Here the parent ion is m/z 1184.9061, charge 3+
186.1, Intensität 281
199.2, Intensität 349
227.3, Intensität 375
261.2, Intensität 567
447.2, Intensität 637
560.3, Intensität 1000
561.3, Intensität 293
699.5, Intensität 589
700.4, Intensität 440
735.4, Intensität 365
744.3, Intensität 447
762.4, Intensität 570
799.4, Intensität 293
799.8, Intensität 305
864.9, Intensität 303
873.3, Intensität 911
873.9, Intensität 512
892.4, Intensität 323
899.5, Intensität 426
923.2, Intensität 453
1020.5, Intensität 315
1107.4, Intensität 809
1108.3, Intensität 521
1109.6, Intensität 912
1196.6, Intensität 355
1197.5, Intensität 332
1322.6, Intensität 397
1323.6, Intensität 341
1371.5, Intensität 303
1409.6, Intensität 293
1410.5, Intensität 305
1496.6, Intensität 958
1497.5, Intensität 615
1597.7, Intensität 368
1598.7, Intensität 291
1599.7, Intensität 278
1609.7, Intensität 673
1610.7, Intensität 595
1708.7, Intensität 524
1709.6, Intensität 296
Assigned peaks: 261.2 is y3; 447.2 is y5; 560.3 is y6; 762.4 is y8; 1020.5 is y10; 1107.4 is y11; 1322.6 is y13; 1409.6 is y14; 1496.6 is y15; 1609.7 is y16; 1708.7 is y17; 227.3 is b2; 699.5 is b7; 1109.6 is b11; 1196.6 is b12; 735.4 is b15^2; 1597.7 is b16; 799.4 is b16^2; 873.3 is b17^2; 186.1 is y2-H2O; 199.2 is a2; 561.3 is y6 isotope; 1108.3 is y11 isotope; 1197.5 is b12 isotope; 1323.6 is y13 isotope; 1410.5 is y14 isotope; 1497.5 is y15 isotope; 1598.7 is b16 isotope; 1610.7 is y16 isotope; 1709.6 is y17 isotope
Assignment: LIAASSRPNQASSEGQFVVLSSSQSEESDLGEGGK picked at isotope +1 (outside chance, 35%) / LIAASSRPNQASSEGQ(deam)FVVLSSSQSEESDLGEGGK (outside chance, 35%) / LIAASSRPN(deam)QASSEGQFVVLSSSQSEESDLGEGGK (outside chance, 10%)

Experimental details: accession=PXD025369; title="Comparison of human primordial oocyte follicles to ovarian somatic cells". The specimen is from Homo sapiens. Sample conditions: clinical group: ovarian surgery patients. Digestion enzyme: trypsin. Acquisition: HCD on Orbitrap Eclipse. MS2 resolution: low (0.5 m/z tolerance).